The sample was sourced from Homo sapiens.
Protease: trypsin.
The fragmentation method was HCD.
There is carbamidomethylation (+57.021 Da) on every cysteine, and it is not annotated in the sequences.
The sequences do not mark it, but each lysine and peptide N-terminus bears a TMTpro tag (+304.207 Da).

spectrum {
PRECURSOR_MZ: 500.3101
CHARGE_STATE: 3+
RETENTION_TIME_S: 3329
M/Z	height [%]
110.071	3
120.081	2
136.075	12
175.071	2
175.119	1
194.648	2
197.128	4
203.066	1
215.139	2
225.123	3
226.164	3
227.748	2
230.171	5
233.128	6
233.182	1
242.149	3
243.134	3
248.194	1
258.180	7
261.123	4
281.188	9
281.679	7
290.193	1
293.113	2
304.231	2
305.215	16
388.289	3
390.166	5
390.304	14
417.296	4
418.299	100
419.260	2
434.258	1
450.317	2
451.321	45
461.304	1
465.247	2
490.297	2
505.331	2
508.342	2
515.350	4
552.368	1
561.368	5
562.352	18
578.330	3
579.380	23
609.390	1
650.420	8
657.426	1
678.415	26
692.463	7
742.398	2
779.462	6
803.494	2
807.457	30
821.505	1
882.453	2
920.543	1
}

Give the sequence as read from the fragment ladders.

The precursor has m/z 500.3101 and charge 3+, which gives a neutral mass of 1497.908 Da.

From the C-terminus, the y series, with water plus one proton (19.018) as its origin:
y1 451.321: +432.303 = K(+304.21)
y2 579.380: +128.059 = Q
y3 692.463: +113.083 = L/I
y4 821.505: +129.042 = E
The whole peptide (MH+) lies 677.41 above the last y ion, matching a stretch of undetermined residues

The b ions, taken from the N-terminus, build up from a proton (1.007):
b1 418.299: +417.292 = L/I with the terminal +304.21
b2 515.350: +97.051 = P
b3 678.415: +163.065 = Y
b4 807.457: +129.042 = E
b5 920.543: +113.086 = L/I
MH+ - H2O - last b ion: 560.36 = a gap consistent with K(+304.21) + Q

We match the spectrum to LPYELQK, calculated mass 1497.905 Da. Telling L from I takes more than these masses.

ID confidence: 0.99
Peaks accounted for: 136.075: immonium Y; 215.139: internal EL-CO; 225.123: internal EL-H2O; 226.164: y1^2+; 233.128: internal PY-CO; 242.149: internal LQ; 243.134: internal EL; 261.123: internal PY; 281.679: y2-NH3^2+; 290.193: y2^2+; 293.113: internal YE; 305.215: cleaved tag; 390.166: internal PYE; 390.304: a1; 418.299: b1; 451.321: y1; 515.350: b2; 561.368: y2-H2O; 562.352: y2-NH3; 579.380: y2; 650.420: a3; 678.415: b3; 692.463: y3; 779.462: a4; 803.494: y4-H2O; 807.457: b4; 821.505: y4; 920.543: b5